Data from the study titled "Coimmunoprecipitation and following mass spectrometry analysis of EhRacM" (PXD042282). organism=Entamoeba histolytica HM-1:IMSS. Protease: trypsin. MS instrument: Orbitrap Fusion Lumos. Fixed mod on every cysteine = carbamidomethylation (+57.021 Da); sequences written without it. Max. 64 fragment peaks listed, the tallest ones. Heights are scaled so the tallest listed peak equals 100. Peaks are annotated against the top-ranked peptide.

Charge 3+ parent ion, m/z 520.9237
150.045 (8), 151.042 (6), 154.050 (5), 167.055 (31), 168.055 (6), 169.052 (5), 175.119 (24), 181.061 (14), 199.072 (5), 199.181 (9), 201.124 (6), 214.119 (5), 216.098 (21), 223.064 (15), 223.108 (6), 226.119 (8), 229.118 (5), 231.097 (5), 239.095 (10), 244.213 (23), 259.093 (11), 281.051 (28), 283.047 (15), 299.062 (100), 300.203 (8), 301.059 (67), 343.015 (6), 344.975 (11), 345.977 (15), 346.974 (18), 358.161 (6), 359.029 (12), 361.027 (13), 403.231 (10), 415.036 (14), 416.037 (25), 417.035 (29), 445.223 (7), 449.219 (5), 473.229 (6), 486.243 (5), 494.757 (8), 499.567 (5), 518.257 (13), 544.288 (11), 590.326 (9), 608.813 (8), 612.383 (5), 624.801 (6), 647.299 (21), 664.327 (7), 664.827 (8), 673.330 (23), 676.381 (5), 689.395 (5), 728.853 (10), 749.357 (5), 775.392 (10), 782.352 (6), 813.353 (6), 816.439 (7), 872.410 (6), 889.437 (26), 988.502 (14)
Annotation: y1 175.119 | b2-NH3 199.072 | b2 216.098 | int EEV 358.161 | y3 403.231 | y7²⁺ 445.223 | b8-NH3²⁺ 449.219 | y8-NH3²⁺ 486.243 | y8²⁺ 494.757 | y4 518.257 | y9²⁺ 544.288 | y10²⁺ 608.813 | y5 647.299 | y11-H2O²⁺ 664.327 | y11-NH3²⁺ 664.827 | y11²⁺ 673.330 | y12-NH3²⁺ 728.853 | y6 775.392 | y7-NH3 872.410 | y7 889.437 | y8 988.502
Putative IDs:
1) SQEEVVNKEDLDR (firm)
Modified residues: none
Chemical formula: C63H105N19O27
Calculated mass: 1559.7427 Da
Error: +4.2 ppm
Bond coverage: 10 of 12
Neutral mass: 1559.749 Da